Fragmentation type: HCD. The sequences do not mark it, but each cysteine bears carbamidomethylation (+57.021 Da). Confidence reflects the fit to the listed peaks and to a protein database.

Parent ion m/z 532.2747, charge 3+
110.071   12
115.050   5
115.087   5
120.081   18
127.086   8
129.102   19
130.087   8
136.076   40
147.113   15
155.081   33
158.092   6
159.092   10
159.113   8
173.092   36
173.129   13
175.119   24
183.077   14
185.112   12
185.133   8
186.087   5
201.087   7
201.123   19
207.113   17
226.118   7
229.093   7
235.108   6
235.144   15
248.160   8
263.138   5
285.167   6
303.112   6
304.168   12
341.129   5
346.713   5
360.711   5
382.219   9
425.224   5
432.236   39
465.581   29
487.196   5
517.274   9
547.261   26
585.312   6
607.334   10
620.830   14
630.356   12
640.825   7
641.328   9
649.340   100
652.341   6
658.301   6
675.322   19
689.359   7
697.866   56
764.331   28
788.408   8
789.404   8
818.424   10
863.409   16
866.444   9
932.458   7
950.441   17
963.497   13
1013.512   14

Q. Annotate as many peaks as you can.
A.
m/z 127.086: internal-PG-CO
m/z 155.081: internal-PG
m/z 158.092: y1-NH3
m/z 159.092: immonium W
m/z 173.092: a2
m/z 175.119: y1
m/z 183.077: b2-H2O
m/z 201.087: b2
m/z 226.118: internal-PQ
m/z 285.167: internal-GAR
m/z 382.219: internal-RPQ
m/z 432.236: y3
m/z 465.581: y12(3+)
m/z 547.261: y4
m/z 585.312: y9(2+)
m/z 607.334: internal-PGARPQ
m/z 620.830: y10(2+)
m/z 640.825: y11-NH3(2+)
m/z 641.328: y11-NH3(2+)+i
m/z 649.340: y11(2+)
m/z 658.301: y5-NH3
m/z 675.322: y5
m/z 689.359: y12-NH3(2+)
m/z 697.866: y12(2+)
m/z 788.408: y6
m/z 789.404: b8-H2O
m/z 1013.512: y8

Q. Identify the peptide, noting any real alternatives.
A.
#1 EAPGARPQLQDAWR, 0.99